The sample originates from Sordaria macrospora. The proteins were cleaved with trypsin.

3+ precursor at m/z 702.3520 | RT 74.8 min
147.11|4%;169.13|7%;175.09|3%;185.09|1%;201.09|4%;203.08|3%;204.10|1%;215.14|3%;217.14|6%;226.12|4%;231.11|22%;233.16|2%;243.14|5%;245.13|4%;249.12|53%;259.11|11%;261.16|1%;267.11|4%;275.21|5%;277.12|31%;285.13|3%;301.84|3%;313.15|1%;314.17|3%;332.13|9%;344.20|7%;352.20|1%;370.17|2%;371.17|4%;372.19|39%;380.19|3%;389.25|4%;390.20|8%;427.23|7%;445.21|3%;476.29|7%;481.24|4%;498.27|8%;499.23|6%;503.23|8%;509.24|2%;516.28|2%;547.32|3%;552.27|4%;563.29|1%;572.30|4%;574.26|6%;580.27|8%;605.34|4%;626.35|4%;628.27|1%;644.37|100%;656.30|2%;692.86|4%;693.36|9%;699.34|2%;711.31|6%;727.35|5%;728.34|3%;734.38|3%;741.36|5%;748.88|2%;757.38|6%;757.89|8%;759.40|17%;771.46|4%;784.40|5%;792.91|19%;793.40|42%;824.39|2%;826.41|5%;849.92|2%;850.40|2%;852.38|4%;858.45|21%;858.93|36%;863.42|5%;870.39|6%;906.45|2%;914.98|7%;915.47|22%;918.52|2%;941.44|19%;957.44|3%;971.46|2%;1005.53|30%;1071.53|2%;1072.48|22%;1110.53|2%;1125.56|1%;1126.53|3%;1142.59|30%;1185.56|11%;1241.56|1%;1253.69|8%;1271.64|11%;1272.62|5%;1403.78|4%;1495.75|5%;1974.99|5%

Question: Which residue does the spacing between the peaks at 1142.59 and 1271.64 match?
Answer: The observed gap, 129.05, agrees with the residue mass of glutamate (E), 129.04.

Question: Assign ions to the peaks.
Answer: 175.09 -> internal-MA-CO | 201.09 -> internal-AE | 203.08 -> internal-MA | 215.14 -> internal-EI-CO | 217.14 -> internal-LM-CO | 233.16 -> internal-FL-CO | 243.14 -> internal-EI | 245.13 -> internal-LM | 249.12 -> a2 | 259.11 -> b2-H2O | 261.16 -> internal-FL | 267.11 -> internal-EH | 275.21 -> y2 | 277.12 -> b2 | 285.13 -> internal-HF | 314.17 -> internal-AEI | 332.13 -> internal-MAE | 370.17 -> internal-PASN | 372.19 -> b3-H2O | 380.19 -> internal-IEH | 389.25 -> y3 | 390.20 -> b3 | 445.21 -> internal-LMAE | 476.29 -> y4 | 498.27 -> internal-PASNK | 499.23 -> internal-HFVD | 503.23 -> b4-H2O | 509.24 -> internal-EIEH | 547.32 -> y5 | 563.29 -> y10-NH3²⁺ | 626.35 -> y6-H2O | 644.37 -> y6 | 692.86 -> y12²⁺ | 748.88 -> y13-NH3²⁺ | 757.38 -> y13²⁺ | 759.40 -> y7 | 792.91 -> y14²⁺ | 849.92 -> y15-NH3²⁺ | 906.45 -> y16-NH3²⁺ | 914.98 -> y16²⁺ | 971.46 -> b17-NH3²⁺ | 1005.53 -> y9 | 1125.56 -> y10-NH3 | 1142.59 -> y10 | 1271.64 -> y11 | 1495.75 -> y13-H2O

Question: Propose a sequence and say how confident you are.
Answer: EFLMAEIEHFVDPASNKK
Certainty: 99%

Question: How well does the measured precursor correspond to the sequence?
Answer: The theoretical value, m/z 702.3506, yields a relative error of +2.0 ppm.

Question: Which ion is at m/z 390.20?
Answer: The peak at m/z 390.20 is b3: the first 3 residues (EFL), charge 1+.

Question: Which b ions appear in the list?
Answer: b2 and b3.

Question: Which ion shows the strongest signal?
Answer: mz=644.37; ion=y6; description=the last 6 residues (PASNKK), charge 1+